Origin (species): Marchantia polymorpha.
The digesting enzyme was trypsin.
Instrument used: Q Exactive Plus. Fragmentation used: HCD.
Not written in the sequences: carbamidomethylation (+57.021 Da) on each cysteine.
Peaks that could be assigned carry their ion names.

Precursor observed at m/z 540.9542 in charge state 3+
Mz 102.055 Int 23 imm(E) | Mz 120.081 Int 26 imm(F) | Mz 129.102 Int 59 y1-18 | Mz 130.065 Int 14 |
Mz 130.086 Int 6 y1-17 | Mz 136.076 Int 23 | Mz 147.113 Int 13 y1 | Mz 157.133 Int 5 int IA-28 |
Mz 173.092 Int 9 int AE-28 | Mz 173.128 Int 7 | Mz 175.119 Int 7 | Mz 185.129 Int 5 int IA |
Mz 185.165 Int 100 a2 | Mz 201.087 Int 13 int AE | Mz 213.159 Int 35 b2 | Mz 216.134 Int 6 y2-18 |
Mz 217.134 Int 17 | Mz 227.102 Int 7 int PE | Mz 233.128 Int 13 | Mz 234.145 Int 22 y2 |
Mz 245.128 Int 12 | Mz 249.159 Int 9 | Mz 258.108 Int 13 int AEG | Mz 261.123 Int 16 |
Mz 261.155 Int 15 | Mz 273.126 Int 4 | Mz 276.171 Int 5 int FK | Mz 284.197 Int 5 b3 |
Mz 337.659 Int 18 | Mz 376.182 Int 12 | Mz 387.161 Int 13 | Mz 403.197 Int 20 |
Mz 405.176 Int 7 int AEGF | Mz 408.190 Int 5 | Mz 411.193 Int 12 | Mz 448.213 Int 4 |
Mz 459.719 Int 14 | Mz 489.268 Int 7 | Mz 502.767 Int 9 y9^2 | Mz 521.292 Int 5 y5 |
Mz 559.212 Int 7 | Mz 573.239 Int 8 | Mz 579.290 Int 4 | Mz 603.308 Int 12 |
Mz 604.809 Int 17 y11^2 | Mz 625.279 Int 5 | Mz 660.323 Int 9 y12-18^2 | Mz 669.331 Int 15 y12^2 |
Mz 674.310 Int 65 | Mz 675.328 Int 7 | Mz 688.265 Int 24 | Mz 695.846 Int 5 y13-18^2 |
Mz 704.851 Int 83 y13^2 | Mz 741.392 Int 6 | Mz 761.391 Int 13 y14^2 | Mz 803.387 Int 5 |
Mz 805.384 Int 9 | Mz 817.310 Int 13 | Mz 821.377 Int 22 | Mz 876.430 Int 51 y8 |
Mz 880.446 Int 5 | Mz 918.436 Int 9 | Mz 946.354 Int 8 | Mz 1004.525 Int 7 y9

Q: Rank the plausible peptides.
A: VIAEGFKPEETSVSK (0.99)
Probable co-eluting peptide: YPFPEEGSR, 2+, precursor 541.25. Ions: 175.119: y1; 261.123: b2; 408.190: b3; 448.213: y4; 674.310: y6; 821.377: y7; 918.436: y8